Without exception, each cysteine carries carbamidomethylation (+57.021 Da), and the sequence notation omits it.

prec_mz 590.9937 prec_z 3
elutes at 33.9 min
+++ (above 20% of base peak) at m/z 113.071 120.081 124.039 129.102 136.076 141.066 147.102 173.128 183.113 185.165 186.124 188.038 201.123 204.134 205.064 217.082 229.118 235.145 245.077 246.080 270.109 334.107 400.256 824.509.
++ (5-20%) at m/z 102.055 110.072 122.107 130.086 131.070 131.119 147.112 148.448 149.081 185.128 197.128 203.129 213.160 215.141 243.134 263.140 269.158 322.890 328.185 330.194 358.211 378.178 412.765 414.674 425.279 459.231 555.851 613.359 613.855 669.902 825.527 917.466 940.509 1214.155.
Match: GM[Oxidation]EVIDTGKPITIPVGK (confidence 99%)
PTMs: oxidation on M2 | Formula: C78H135N19O25S | Mass error: -0.3 ppm | Explained intensity: 36% | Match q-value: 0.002 | Precursor neutral mass: 1769.959 Da
Interpreted peaks:
  102.055 imm(E)
  129.102 y1-H2O
  130.086 y1-NH3
  141.066 b2-CH4SO
  147.112 y1
  186.124 y2-H2O
  204.134 y2
  205.064 b2
  270.109 b3-CH4SO
  328.185 int(VID)
  334.107 b3
  400.256 y4
  412.765 y8 2+
  425.279 int(PITI)
  555.851 y11 2+
  613.359 y12 2+
  613.855 y12 2+ isotope
  669.902 y13 2+

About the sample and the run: Enzymatic digestion was performed using trypsin. Data were collected with HCD fragmentation on Q Exactive HF.